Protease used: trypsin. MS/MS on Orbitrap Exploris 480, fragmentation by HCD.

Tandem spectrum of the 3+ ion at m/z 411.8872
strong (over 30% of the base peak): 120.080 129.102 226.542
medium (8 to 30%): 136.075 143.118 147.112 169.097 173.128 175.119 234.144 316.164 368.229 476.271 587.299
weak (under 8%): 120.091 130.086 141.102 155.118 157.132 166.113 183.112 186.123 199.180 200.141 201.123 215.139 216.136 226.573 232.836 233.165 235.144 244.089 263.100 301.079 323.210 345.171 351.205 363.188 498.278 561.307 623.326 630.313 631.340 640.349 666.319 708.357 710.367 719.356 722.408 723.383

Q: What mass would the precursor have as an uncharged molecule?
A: Evaluating 3 × (m/z − 1.00728) gives 1232.640 Da.

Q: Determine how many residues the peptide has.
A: 11 residues.

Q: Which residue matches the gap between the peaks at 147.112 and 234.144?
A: Spacing 87.032 -> serine (S), residue mass 87.032.

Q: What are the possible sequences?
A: KAPAFDQLESK 99%

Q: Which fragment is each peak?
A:
ion	m/z
imm. F	120.080
y1-H2O	129.102
y1-NH3	130.086
int. AP-CO	141.102
y1	147.112
int. AP	169.097
b2-NH3	183.112
b2	200.141
y2-H2O	216.136
y2	234.144
int. FD	263.100
int. PAF	316.164
b4-NH3	351.205
y3	363.188
b4	368.229
y4	476.271
y5-NH3	587.299
y6	719.356

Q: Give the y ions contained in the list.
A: y1, y2, y3, y4 and y6.

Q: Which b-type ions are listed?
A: b2 and b4.

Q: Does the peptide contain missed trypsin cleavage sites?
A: Cleavage did not occur after K1; the total is 1.